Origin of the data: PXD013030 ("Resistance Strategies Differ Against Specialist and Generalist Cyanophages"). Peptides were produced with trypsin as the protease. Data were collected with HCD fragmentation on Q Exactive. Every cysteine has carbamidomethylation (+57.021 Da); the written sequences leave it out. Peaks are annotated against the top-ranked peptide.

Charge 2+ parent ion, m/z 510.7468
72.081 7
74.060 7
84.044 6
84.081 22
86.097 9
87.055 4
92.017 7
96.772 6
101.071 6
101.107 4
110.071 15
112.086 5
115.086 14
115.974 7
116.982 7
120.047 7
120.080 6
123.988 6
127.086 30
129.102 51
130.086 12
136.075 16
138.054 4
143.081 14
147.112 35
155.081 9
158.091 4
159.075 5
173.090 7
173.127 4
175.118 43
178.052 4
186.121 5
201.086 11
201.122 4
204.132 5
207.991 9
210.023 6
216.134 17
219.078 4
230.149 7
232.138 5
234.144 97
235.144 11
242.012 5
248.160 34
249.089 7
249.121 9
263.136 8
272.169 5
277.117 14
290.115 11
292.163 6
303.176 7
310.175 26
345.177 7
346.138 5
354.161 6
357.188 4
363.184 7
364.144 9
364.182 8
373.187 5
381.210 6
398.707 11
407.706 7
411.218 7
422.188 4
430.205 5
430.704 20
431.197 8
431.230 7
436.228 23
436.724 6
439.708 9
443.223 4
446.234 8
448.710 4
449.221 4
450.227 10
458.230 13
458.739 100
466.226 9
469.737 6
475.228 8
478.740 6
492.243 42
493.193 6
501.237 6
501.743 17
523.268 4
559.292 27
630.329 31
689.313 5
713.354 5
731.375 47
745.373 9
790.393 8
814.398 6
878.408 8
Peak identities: 175.12 = y1 +R; 303.18 = y2 +Q; 431.23 = y3 +Q; 559.29 = y4 +Q; 630.33 = y5 +A; 731.38 = y6 +T; 878.41 = y7 +M(+15.99); 439.71 = y7(2+); 475.23 = y8(2+) +A; 143.08 = b2 +AA; 290.12 = b3 +M(+15.99); 158.09 = y1-NH3; 357.19 = y6-H2O(2+); 430.70 = y7-H2O(2+); 431.20 = y7-NH3(2+); 466.23 = y8-H2O(2+); 115.09 = a2; 501.74 = prec-H2O(2+); 74.06 = Imm-T; 84.04 = Imm-Q-NH3; 101.07 = Imm-Q; 112.09 = Imm-R-NH3
Top hit: AAM(+15.99)TAQQQR (firm, 99%)
Calculated monoisotopic mass: 1019.4818 Da
Mass error: -2.7 ppm
Explained intensity: 25%
Cleavages seen: 8 of 8
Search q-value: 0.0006
Neutral mass: 1019.479 Da
Order not shown by the fragments: none